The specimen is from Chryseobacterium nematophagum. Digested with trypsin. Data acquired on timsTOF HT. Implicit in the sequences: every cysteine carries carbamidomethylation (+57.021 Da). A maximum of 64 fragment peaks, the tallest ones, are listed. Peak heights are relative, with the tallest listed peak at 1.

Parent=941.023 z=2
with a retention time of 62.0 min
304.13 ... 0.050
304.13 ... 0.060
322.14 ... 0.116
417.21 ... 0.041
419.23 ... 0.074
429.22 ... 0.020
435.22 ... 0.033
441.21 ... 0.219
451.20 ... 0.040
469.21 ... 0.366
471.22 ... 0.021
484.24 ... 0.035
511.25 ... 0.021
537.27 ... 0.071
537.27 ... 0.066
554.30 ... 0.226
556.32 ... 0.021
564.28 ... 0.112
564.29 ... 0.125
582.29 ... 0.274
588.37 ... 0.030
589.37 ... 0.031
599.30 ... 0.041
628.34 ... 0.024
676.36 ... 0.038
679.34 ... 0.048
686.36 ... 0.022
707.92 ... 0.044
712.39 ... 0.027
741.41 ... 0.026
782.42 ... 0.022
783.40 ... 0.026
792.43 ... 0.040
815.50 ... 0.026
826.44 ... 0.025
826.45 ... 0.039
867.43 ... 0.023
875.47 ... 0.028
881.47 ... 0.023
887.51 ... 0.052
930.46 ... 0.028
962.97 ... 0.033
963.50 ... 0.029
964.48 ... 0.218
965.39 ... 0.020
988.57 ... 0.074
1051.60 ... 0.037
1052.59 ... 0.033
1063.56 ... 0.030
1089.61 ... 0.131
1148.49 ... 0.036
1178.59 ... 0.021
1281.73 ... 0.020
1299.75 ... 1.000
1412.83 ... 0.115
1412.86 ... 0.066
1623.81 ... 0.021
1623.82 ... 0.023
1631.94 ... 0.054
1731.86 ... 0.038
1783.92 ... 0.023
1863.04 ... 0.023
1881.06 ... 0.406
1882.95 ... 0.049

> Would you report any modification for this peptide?
None.

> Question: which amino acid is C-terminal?
That is lysine (K).

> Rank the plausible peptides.
* YSAFIPLTTADINLLTK	99%

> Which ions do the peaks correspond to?
mz,ion
588.37,y5
887.51,y8
988.57,y9
1089.61,y10
1299.75,y12
1412.83,y13
322.14,b3
469.21,b4
582.29,b5
679.34,b6
792.43,b7
1281.73,y12-H2O
304.13,b3-H2O
451.20,b4-H2O
564.28,b5-H2O
875.47,b8-H2O
441.21,a4
554.30,a5
419.23,internal SAFI
599.30,internal PLTTAD

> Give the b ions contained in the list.
b3, b4, b5, b6 and b7.

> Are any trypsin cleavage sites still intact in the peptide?
None present.

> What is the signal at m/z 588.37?
The identity of the m/z 588.37 peak is y5: the last 5 residues (NLLTK), charge 1+.

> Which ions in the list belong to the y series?
y5, y8, y9, y10, y12 and y13.